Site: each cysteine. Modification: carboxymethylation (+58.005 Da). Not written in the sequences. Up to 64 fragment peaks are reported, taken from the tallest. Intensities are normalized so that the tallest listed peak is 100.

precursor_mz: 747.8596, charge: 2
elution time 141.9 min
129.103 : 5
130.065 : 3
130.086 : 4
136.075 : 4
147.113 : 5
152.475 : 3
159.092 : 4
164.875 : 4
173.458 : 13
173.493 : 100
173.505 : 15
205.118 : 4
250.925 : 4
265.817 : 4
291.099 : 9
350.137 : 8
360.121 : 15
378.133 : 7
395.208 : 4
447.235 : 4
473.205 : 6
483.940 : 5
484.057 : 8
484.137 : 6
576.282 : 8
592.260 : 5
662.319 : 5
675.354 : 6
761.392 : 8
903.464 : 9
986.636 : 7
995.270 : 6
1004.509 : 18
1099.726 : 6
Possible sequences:
  (+27.99)-FDSLTDLVEHYK, 85%
Modified residues: formylation on the N-terminus | Share of listed intensity explained: 35% | Bond coverage: 8 of 11 | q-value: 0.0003 | From protein: Tyrosine-protein phosphatase non-receptor type 11 (PTPN11, Q06124) | Species: Homo sapiens | Measured neutral mass: 1493.705 Da | Order taken from the database: F1-D2, D6-L7, H10-Y11
Peak labels:
129.103	y1-H2O
130.086	y1-NH3
136.075	Imm-Y
147.113	y1
291.099	b2
350.137	a3
360.121	b3-H2O
378.133	b3
447.235	y3
473.205	b4-H2O
576.282	y4
592.260	b5
675.354	y5
903.464	y7
1004.509	y8

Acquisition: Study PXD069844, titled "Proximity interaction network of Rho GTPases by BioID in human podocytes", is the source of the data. The origin of the sample is Homo sapiens. Conditions of this sample: material: immortalized podocytes, streptavidin pulldown; treatment: BioID bait Rac1; genotype: wild type. Enzyme: trypsin. Instrument used: Orbitrap Fusion.